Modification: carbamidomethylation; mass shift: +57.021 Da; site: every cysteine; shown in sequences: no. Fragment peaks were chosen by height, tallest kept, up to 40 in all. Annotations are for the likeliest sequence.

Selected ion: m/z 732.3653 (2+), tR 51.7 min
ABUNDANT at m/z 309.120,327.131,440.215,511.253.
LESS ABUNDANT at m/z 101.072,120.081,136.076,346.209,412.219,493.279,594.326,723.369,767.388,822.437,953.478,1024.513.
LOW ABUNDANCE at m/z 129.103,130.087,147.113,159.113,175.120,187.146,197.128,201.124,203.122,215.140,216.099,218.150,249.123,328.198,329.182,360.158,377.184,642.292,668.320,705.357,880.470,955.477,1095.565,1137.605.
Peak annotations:
* 147.113 = y1
* 218.150 = y2
* 346.209 = y3
* 493.279 = y4
* 594.326 = y5
* 723.369 = y6
* 822.437 = y7
* 953.478 = y8
* 1024.513 = y9
* 1137.605 = y10
* 327.131 = b3
* 440.215 = b4
* 511.253 = b5
* 642.292 = b6
* 129.103 = y1-H2O
* 130.087 = y1-NH3
* 201.124 = y2-NH3
* 328.198 = y3-H2O
* 329.182 = y3-NH3
* 705.357 = y6-H2O
* 309.120 = b3-H2O
* 412.219 = a4
* 216.099 = int(SQ)
* 249.123 = int(TF)
* 360.158 = int(MVE)
* 377.184 = int(TFQ)
* 101.072 = immonium Q
* 120.081 = immonium F
First choice: [-17.0265]-QSQLAMVETFQAK
Confidence: high
Modified residues: cyclisation to pyroglutamate on the N-terminus | Theoretical neutral mass: 1462.7126 Da | Share of listed intensity explained: 88% | Bond coverage: 10 of 12 | Source protein: N-acetyltransferase domain-containing protein (FUG_LOCUS34986, A0A2H3FF89) | Organism: Gibberella zeae
Probable second peptide in the scan: FGYNTIVMGASFR [z=2] - y1 175.120, y6 668.320, y7 767.388, y8 880.470, y10 1095.565

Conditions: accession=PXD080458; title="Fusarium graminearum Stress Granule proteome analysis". Species of origin: Fusarium graminearum. Stress granule-enriched fraction separated by SDS-PAGE; bands excised and trypsin digested; EASY-nLC-1000 with PepMap C18, 90 min gradient; Q Exactive, positive mode, data-dependent top-10 HCD. Digestion of the proteins employed trypsin. The mass spectrometer was Q Exactive.